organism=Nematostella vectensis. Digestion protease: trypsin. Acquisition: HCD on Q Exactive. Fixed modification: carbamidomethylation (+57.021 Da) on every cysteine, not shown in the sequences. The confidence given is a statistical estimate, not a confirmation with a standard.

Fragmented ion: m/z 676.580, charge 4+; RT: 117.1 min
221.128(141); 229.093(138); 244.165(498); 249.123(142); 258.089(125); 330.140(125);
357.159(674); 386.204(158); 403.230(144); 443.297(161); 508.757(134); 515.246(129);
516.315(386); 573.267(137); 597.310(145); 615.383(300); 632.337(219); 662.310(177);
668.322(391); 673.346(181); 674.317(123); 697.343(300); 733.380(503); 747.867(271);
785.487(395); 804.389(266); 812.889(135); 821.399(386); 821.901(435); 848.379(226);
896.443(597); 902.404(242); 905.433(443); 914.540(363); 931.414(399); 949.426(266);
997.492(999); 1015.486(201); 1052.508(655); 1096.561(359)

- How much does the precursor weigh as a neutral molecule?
  Evaluating 4 × (m/z − 1.00728) gives 2702.291 Da.

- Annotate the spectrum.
  244.165,y2
443.297,y4
673.346,y6
804.389,y7
905.433,y8
1052.508,y9
697.343,y13^2
747.867,y14^2
821.399,y15^2
386.204,b3
515.246,b4
662.310,b5
848.379,b7
949.426,b8
812.889,y15-NH3^2
249.123,b4-H2O^2
931.414,b8-H2O
229.093,internal GGN
330.140,internal TGGN
821.901,y15^2 13C

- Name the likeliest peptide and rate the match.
    (+42.01)-SQKEFADTIFTGGNIFTMDDAKPK | 0.99
Likely co-fragmented peptide: LGGTVEDTELVEGLVLQQK (3+, m/z 676.70): y3 403.230, y4 516.315, y5 615.383, y7 785.487, b9 902.404